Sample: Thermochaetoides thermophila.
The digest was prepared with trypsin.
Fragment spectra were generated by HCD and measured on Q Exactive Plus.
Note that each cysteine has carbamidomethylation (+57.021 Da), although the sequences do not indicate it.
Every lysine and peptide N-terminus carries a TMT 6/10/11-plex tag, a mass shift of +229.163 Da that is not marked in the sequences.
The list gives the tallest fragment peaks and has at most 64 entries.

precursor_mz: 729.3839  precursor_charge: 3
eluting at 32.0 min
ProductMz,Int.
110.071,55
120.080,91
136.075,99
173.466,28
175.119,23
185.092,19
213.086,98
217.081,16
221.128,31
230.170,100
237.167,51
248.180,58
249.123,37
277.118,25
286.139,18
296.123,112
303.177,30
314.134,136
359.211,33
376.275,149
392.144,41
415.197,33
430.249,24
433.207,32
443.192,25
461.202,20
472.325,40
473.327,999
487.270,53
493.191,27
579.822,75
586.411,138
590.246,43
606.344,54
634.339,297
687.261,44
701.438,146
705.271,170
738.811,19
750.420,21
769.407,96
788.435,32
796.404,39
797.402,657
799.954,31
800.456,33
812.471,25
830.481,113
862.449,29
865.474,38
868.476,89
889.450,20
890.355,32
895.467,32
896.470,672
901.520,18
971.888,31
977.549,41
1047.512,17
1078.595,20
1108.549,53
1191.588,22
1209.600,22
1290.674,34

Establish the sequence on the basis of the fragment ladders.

Precursor (3+) at m/z 729.3839: neutral mass 2185.130 Da.

y series read C-terminus first; origin at water plus a proton (19.018):
y1 376.275: +357.257 = K(+229.16)
y2 473.327: +97.052 = P
y3 586.411: +113.084 = L/I
y4 701.438: +115.027 = D
y5 830.481: +129.043 = E
y6 977.549: +147.068 = F
y7 1078.595: +101.046 = T
y9 1290.674: +212.079 = a gap (could be D + P, in either order)
Going from the last y ion to the whole peptide (MH+): 895.46 = a stretch of undetermined residues

For the b series, read from the N-terminus and start from a proton (1.007):
b1 359.211: +358.204 = E with the terminal +229.16
b2 430.249: +71.038 = A
b3 487.270: +57.021 = G
b4 634.339: +147.069 = F
b5 797.402: +163.063 = Y
b6 896.470: +99.068 = V
b8 1108.549: +212.079 = a gap (could be D + P, in either order)
b9 1209.600: +101.051 = T

That gives EAGFYV{212.079}TFEDLPK; these steps do not settle the rest. I and L are not distinguished.

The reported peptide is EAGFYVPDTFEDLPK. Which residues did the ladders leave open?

PD accounts for the 212.079 gap (calc. 212.080).
Its calculated mass is 2185.135 Da, and the precursor gives 2185.130.

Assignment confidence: 99%
Labelled peaks: y(1) +K 376.275, y(2) +P 473.327, y(2)^2+ 237.167, y(3) +L 586.411, y(4) +D 701.438, y(5) +E 830.481, y(6) +F 977.549, y(7) +T 1078.595, y(9) +PD 1290.674, b(1) +E 359.211, b(2) +A 430.249, b(3) +G 487.270, b(4) +F 634.339, b(5) +Y 797.402, b(6) +V 896.470, b(8) +PD 1108.549, b(9) +T 1209.600, y(5)-H2O 812.471, b(9)-H2O 1191.588, a(4) 606.344, a(5) 769.407, a(6) 868.476, PD-CO internal 185.092, PD internal 213.086, DT internal 217.081, TF-CO internal 221.128, TF internal 249.123, FE internal 277.118, PDT-H2O internal 296.123, PDT internal 314.134, FED internal 392.144, PDTF internal 461.202, DTFE internal 493.191, PDTFE internal 590.246, PDTFED internal 705.271, immonium F 120.080, immonium Y 136.075, tag ion 230.170